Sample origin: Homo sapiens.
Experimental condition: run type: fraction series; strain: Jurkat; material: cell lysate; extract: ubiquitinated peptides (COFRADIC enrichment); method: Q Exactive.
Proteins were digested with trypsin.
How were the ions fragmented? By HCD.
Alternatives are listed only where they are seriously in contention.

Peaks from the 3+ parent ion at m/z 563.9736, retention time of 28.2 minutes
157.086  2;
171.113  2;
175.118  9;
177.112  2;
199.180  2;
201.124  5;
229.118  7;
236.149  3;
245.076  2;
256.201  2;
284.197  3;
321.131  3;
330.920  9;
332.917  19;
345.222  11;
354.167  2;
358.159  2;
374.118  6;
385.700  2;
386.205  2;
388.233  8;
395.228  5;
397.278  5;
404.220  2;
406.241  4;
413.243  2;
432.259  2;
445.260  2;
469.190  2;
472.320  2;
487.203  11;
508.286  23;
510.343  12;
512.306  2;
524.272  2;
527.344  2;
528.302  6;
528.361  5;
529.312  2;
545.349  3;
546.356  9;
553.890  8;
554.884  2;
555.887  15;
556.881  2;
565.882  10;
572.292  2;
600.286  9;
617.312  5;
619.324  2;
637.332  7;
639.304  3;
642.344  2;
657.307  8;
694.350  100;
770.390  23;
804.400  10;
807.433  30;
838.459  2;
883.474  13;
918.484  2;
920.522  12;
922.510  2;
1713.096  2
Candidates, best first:
  (+43.01)-LDQELKLIGEYGLR	0.60
  LDQELK(+43.01)LIGEYGLR	0.30
  something else	0.10
Protein: Small ribosomal subunit protein uS4 (RPS9, P46781)
Ion assignments for the first candidate:
y6: 694.350
y7: 807.433
b6: 770.390
y4: 508.286
b7: 883.474
y8: 920.522
y3: 345.222
y1: 175.118
y5: 637.332
int LIG: 284.197
y7^2+: 404.220
y5-18: 619.324
int IG: 171.113
b6^2+: 385.700